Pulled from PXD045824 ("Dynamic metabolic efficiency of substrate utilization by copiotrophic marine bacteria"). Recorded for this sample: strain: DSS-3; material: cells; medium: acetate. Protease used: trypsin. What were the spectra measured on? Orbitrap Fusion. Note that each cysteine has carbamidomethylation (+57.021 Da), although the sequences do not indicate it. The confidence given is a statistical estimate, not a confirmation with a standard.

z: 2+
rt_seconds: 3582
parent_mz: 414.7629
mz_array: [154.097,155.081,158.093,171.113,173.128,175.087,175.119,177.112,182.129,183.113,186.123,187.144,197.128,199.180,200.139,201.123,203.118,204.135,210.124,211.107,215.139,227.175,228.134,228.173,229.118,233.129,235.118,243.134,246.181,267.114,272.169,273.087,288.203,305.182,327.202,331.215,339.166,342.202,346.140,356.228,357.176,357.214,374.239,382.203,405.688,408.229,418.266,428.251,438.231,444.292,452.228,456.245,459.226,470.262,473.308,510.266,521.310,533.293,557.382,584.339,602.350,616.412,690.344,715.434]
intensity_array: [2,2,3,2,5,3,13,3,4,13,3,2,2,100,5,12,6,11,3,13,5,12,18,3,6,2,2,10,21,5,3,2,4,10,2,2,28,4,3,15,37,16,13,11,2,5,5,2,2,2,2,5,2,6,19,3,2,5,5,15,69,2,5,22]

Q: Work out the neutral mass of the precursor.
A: From (m/z − 1.00728) × 2 we get 827.511 Da.

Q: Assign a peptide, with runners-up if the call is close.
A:
  LIEVQVK (prob. 99%)

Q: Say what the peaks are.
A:
246.181	y2 +VK
374.239	y3 +Q
473.308	y4 +V
602.350	y5 +E
715.434	y6 +I
227.175	b2 +LI
356.228	y3-H2O
357.214	y3-NH3
584.339	y5-H2O
199.180	a2
200.139	int(VQ-CO)
201.123	int(EV-CO)
211.107	int(EV-H2O)
215.139	int(IE-CO)
228.134	int(VQ)
229.118	int(EV)
243.134	int(IE)
327.202	int(VQV)
339.166	int(EVQ-H2O)
342.202	int(IEV)
357.176	int(EVQ)
456.245	int(EVQV)
470.262	int(IEVQ)

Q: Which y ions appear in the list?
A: y2, y3, y4, y5 and y6.